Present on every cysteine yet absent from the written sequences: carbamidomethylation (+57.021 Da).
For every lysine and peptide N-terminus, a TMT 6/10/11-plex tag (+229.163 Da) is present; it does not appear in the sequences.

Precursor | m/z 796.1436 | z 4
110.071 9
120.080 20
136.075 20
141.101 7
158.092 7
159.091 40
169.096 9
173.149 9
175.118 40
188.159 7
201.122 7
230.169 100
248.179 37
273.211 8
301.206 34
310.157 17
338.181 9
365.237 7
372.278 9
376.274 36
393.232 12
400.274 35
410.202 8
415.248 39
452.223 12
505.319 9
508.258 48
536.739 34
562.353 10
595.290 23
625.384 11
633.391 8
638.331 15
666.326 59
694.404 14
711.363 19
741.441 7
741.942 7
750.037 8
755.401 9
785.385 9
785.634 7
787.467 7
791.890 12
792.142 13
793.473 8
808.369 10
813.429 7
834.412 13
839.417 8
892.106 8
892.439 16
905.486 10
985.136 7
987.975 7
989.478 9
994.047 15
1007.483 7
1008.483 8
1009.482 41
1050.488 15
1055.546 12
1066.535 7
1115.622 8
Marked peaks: none made
What it could be: unknown

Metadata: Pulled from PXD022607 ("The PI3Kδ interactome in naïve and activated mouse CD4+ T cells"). Sample source (organism): Mus musculus. The protease used was trypsin. The peptide ions were fragmented by HCD; the mass spectrometer was Q Exactive Plus.